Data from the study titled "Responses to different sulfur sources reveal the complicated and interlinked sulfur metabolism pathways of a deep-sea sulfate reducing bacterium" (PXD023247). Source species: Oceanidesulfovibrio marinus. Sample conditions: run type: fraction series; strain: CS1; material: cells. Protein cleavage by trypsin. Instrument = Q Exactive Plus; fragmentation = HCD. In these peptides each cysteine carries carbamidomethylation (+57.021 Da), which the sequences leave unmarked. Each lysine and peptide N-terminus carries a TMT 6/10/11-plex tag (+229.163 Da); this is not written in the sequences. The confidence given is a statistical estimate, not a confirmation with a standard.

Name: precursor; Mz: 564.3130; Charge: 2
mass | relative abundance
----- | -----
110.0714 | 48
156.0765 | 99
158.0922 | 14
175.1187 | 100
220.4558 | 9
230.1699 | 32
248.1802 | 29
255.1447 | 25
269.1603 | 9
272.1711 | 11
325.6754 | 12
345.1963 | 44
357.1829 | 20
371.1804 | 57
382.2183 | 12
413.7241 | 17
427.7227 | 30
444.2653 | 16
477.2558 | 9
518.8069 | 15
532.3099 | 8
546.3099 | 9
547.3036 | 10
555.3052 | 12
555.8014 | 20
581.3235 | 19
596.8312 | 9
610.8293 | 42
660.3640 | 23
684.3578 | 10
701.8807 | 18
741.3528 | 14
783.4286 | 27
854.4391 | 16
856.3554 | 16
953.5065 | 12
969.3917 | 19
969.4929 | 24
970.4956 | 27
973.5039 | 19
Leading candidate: DVHCIVR, 0.99
Modified residues: only the fixed ones
Monoisotopic mass: 1126.6120 Da
Mass error: -0.5 ppm
Explained intensity: 51%
Bond coverage: 6 of 6
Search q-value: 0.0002
Source protein: Adenylosuccinate synthetase (purA, A0ABX6NJT5)
Order not fixed by the main ion series: none
Ions assigned: H immonium (110.07) | y1-NH3+ (158.09) | y1+ (175.12) | cleaved tag (230.17) | b1+ (345.20) | b4++ (371.18) | b5++ (427.72) | b2+ (444.27) | b6++ (477.26) | y4+ (547.30) | parent-H2O++ (555.31) | parent-NH3++ (555.80) | b3+ (581.32) | y5+ (684.36) | b4+ (741.35) | y6+ (783.43) | b5+ (854.44) | b6+ (953.51)